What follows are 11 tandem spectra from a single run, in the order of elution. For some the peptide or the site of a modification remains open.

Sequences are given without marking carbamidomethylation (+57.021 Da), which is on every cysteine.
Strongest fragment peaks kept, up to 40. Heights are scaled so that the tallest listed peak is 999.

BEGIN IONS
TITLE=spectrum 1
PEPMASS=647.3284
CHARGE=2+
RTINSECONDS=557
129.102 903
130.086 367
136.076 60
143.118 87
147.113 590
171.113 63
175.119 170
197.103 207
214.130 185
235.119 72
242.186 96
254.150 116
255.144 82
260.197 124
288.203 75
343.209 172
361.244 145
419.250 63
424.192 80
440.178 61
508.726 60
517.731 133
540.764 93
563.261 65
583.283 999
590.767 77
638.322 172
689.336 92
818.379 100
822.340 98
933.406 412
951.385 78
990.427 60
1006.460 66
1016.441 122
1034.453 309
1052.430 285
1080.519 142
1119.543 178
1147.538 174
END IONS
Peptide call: GRPSYQEDTIK
Match confidence: 99%
Molecular formula: C55H88N16O20; Calculated mass: 1292.6361 Da; Order not shown by the fragments: G1-R2, P3-Q6
Peak identities: 129.10 = y1-H2O+; 147.11 = y1+; 933.41 = b8+; 130.09 = y1-NH3+; 1034.45 = b9+; 197.10 = b2-NH3+; 214.13 = b2+; 1119.54 = a10+; 1147.54 = b10+; 638.32 = p-H2O++; 361.24 = y3+; 1080.52 = y9+; 517.73 = b9++; 260.20 = y2+; 1016.44 = b9-H2O+; 818.38 = b7+; 242.19 = y2-H2O+; 540.76 = y9++; 689.34 = b6+; 1006.46 = a9+; 136.08 = Imm-Y; 508.73 = b9-H2O++

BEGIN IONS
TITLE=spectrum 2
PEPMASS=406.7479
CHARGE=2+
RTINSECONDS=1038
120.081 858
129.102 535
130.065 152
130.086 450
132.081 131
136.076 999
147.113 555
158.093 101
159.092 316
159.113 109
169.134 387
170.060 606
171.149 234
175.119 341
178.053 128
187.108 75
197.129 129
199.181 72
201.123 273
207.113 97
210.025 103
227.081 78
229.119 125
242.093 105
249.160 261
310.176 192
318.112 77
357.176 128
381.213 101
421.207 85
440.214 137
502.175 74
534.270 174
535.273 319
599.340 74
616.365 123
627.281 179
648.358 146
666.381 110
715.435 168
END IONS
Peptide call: PVQDLIK
Match confidence: 65%
Not ruled out: something unlisted [35%]
Peak identities: 147.11 = y1+; 129.10 = y1-H2O+; 130.09 = y1-NH3+; 169.13 = a2+; 715.44 = y6+; 440.21 = b4+; 197.13 = b2+; 357.18 = internal QDL; 616.37 = y5+; 666.38 = b6+; 599.34 = y5-NH3+

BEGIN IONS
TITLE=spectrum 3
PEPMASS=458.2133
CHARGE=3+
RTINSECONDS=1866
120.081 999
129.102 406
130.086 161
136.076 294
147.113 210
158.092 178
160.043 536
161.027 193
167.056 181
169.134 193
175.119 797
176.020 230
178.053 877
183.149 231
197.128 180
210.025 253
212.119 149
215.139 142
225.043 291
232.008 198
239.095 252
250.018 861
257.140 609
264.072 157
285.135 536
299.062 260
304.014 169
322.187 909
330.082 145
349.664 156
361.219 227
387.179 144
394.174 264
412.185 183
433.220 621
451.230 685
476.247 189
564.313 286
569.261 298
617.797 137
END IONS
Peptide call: HFSVEGQLEFR, carrying an aluminium ion in place of three protons (+23.958 Da) at an undetermined site
Match confidence: 90%
Peak identities: 120.08 = Imm-F; 322.19 = y2+; 175.12 = y1+; 451.23 = y3+; 433.22 = y3-H2O+; 257.14 = a2+; 285.14 = b2+; 564.31 = y4+; 158.09 = y1-NH3+

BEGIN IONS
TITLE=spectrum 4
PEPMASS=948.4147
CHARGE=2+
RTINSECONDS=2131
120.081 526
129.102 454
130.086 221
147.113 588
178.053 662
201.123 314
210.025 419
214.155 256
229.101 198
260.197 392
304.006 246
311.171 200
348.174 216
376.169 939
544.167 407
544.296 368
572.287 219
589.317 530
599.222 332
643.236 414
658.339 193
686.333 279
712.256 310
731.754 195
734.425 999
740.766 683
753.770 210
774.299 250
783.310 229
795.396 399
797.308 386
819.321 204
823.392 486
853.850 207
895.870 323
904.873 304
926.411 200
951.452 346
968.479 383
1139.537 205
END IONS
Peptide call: MPFPVNHGASSEDTLLK with an iron(III) ion in place of three protons (+52.911 Da); the site is not settled
Match confidence: 90%
Peak identities: 376.17 = b3+; 147.11 = y1+; 120.08 = Imm-F; 823.39 = b7+; 129.10 = y1-H2O+; 795.40 = a7+; 260.20 = y2+; 544.30 = a5+; 951.45 = b9+; 686.33 = b6+; 130.09 = y1-NH3+; 572.29 = b5+; 348.17 = a3+; 311.17 = internal PVN; 229.10 = b2+; 658.34 = a6+

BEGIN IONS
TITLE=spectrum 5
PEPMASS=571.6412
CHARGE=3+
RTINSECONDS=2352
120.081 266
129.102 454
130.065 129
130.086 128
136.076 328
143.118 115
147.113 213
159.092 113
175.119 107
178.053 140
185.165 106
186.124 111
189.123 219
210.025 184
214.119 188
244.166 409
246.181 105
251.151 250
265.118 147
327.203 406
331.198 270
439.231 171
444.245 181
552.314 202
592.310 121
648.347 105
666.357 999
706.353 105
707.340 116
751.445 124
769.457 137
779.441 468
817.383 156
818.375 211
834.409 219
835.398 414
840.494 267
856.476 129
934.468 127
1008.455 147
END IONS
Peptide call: HLTSLNLVQN(deam)NFSPK
Match confidence: 90%
Not ruled out: HLTSLNLVQ(deam)NNFSPK [5%]
Molecular formula: C76H121N21O24; Calculated mass: 1711.8893 Da; Order not shown by the fragments: H1-L2, T3-S4, N11-F12
Peak identities (best match): 666.36 = b6+; 779.44 = b7+; 129.10 = y1-H2O+; 835.40 = y7+; 244.17 = y2+; 327.20 = internal NLV; 331.20 = y3+; 120.08 = Imm-F; 251.15 = b2+; 147.11 = y1+; 818.38 = y7-NH3+; 552.31 = b5+; 439.23 = b4+; 817.38 = y7-H2O+; 130.09 = y1-NH3+; 934.47 = y8+; 751.45 = a7+; 592.31 = y5+; 707.34 = y6+; 648.35 = b6-H2O+

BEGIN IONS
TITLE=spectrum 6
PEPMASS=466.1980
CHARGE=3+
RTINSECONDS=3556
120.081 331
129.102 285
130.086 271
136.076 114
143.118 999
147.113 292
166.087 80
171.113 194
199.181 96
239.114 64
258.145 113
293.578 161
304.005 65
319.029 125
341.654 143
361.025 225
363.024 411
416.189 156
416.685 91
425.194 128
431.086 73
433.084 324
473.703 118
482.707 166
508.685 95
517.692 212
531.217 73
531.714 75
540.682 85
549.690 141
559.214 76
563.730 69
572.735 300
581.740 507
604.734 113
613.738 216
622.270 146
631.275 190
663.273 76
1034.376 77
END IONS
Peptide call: unassigned

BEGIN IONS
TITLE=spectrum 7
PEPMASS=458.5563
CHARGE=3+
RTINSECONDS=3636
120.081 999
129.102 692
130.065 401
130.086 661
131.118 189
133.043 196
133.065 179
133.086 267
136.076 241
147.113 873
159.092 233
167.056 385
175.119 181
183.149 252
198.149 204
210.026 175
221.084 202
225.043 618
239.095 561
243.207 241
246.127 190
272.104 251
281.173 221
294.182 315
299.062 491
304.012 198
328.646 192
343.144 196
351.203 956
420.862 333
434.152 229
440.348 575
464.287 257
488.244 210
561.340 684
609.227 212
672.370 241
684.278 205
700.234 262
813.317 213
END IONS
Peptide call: ICCLLEPLGFK with an aluminium ion in place of three protons (+23.958 Da); the site is not settled
Match confidence: 90%
Peak identities: 120.08 = Imm-F; 351.20 = y3+; 147.11 = y1+; 129.10 = y1-H2O+; 561.34 = y5+; 130.09 = y1-NH3+; 420.86 = y10+++; 294.18 = y2+; 464.29 = y4+; 434.15 = b3+; 281.17 = y5++; 813.32 = b6+; 133.04 = Imm-C(cam); 246.13 = a2+

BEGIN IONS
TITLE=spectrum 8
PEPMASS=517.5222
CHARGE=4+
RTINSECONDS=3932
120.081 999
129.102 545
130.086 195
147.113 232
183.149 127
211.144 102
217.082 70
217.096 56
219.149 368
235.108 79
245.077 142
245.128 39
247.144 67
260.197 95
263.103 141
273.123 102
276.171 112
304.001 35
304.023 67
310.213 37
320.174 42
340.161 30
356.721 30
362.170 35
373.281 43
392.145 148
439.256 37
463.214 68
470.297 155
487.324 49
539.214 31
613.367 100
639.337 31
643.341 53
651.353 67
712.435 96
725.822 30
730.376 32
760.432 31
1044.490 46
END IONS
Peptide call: VFDEFKPLVEEPQNLIK with a sodium ion in place of a proton (+21.982 Da); the site is not settled
Match confidence: 90%
Peak identities: 120.08 = Imm-F; 129.10 = y1-H2O+; 219.15 = a2+; 147.11 = y1+; 130.09 = y1-NH3+; 470.30 = y4-NH3+; 392.15 = internal FDE; 245.08 = internal DE; 263.10 = internal FD; 183.15 = internal PL-CO; 276.17 = internal FK; 211.14 = internal PL; 712.44 = y6+; 260.20 = y2+; 235.11 = internal FD-CO; 217.08 = internal DE-CO; 651.35 = y11++; 247.14 = b2+; 487.32 = y4+; 373.28 = y3+; 310.21 = internal PLV; 362.17 = b3+; 539.21 = internal FDEF; 356.72 = y6++; 340.16 = internal PQN

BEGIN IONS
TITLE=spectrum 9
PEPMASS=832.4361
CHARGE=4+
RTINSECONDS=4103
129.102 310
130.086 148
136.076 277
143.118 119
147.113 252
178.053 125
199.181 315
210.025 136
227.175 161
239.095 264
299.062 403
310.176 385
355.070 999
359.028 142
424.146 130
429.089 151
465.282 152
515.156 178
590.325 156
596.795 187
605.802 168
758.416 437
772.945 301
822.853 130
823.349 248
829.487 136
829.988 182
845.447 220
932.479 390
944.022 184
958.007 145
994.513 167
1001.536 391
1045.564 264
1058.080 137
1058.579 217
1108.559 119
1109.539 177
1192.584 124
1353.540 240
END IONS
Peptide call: IITHPNFNGNTLDNDIM(ox)LIKLSSPATLNSR at M+1
Match confidence: 35%
Not ruled out: IITHPNFN(deam)GNTLDNDIM(ox)LIKLSSPATLNSR [25%]; IITHPNFNGN(deam)TLDNDIM(ox)LIKLSSPATLNSR [15%]; IITHPNFNGNTLDN(deam)DIM(ox)LIKLSSPATLNSR [5%]; something unlisted [20%]
Peak identities (best match): 758.42 = y7+; 932.48 = y9+; 199.18 = a2+; 1045.56 = y10+; 845.45 = y8+; 596.80 = b11-NH3++; 994.51 = b9+; 227.18 = b2+; 590.33 = y5+; 465.28 = b4+; 1192.58 = b11-NH3+; 1108.56 = b10+

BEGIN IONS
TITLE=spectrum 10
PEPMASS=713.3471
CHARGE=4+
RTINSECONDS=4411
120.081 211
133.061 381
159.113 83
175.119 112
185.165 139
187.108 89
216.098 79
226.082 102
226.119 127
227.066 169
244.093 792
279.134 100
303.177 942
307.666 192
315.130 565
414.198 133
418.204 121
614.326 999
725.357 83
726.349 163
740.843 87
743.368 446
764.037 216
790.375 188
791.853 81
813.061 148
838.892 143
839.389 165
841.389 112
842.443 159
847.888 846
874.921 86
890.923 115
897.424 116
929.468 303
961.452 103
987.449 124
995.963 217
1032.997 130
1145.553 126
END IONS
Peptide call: DQAVFPQNGLVVSSVDVQSVEPVDQR with a calcium ion in place of two protons (+37.947 Da) (unlocalised)
Match confidence: 90%
Peak identities: 614.33 = y5+; 303.18 = y2+; 244.09 = b2+; 315.13 = b3+; 743.37 = y6+; 929.47 = y8+; 120.08 = Imm-F; 307.67 = y5++; 227.07 = b2-NH3+; 726.35 = y6-NH3+; 842.44 = y7+; 414.20 = b4+; 1033.00 = y19++; 226.12 = internal PQ; 1145.55 = y21++; 418.20 = y3+; 890.92 = y16++; 841.39 = y15++; 175.12 = y1+; 226.08 = b2-H2O+; 187.11 = internal VS; 159.11 = internal VS-CO; 725.36 = y6-H2O+; 791.85 = y14++; 216.10 = a2+

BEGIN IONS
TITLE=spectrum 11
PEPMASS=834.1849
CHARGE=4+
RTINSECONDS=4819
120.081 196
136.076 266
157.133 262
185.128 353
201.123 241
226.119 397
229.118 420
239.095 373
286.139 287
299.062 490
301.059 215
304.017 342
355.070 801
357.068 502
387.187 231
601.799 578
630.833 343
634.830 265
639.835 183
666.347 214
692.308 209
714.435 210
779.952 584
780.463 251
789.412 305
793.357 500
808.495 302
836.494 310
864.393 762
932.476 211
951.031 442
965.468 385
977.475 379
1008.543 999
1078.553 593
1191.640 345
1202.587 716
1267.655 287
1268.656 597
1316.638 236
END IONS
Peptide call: IAEEIHNTGLLSALDLVEVNPQLATSEEEAK
Match confidence: 90%
Molecular formula: C144H237N37O53; Calculated mass: 3332.6987 Da; Order not shown by the fragments: I1-A2, E3-G9, A13-D15, L16-V19, P21-Q22, S26-K31
Peak identities: 864.39 = y8+; 1202.59 = y11+; 1078.55 = b10+; 601.80 = y11++; 793.36 = y7+; 229.12 = internal LD; 226.12 = internal PQ; 965.47 = b9+; 977.48 = y9+; 185.13 = b2+; 1191.64 = b11+; 630.83 = b12-H2O++; 789.41 = b15++; 157.13 = a2+; 201.12 = y2-NH3+; 1316.64 = y12+; 387.19 = internal SALD; 666.35 = b13-H2O++; 692.31 = y6+; 639.84 = b12++

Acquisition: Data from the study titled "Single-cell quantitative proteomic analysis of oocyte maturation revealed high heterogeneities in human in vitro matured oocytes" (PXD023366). The sample was obtained from Homo sapiens. Conditions of this sample: material: oocyte (single cell); time: metaphase II; treatment: in vivo maturation. Protein digestion was performed with trypsin. Acquisition: HCD on Q Exactive HF.